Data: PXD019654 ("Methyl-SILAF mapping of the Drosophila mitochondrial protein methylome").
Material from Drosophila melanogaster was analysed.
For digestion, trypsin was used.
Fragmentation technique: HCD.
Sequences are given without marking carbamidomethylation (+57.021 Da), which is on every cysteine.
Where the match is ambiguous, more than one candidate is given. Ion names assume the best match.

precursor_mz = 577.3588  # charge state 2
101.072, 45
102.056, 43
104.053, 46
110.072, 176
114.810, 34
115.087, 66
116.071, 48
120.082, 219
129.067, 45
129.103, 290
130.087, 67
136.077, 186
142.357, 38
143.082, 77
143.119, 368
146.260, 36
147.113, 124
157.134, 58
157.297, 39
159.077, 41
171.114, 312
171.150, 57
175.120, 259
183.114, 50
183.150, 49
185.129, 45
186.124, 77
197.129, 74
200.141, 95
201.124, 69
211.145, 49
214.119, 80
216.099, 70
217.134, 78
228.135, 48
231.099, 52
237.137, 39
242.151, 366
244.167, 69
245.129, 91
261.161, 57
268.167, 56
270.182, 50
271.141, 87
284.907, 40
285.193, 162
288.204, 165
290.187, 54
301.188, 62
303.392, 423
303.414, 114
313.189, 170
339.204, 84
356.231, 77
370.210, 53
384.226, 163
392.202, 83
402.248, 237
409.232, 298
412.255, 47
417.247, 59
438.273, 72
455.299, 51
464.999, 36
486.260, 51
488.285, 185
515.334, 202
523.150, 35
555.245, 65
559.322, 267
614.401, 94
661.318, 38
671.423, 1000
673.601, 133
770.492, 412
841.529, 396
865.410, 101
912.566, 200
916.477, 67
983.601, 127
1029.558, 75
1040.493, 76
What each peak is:
y1 +R 175.120
y4 +GVA 402.248
y5 +L 515.334
y6 +V 614.401
y7 +G 671.423
y8 +V 770.492
y9 +A 841.529
y10 +A 912.566
y11 +A 983.601
b2 +GL 171.114
b3 +A 242.151
b4 +A 313.189
b5 +A 384.226
a2 143.119
a4 285.193
a5 356.231
internal AA-CO 115.087
internal AA 143.082
internal LA-CO 157.134
internal LA 185.129
internal AAA 214.119
internal AVG 228.135
internal GVL 270.182
Sequence: GLAAAVGVLGVAR, almost certain
Formula: C51H92N16O14; Calculated monoisotopic mass: 1152.6979 Da; Precursor error: +4.5 ppm; Matched intensity: 48%; Bonds covered: 9 of 12; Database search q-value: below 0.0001; Protein match: GEO09656p1 (Dmel\CG31360, Q8MZ28); Position in protein: 56-68; Organism: Drosophila melanogaster; Neutral mass: 1152.703 Da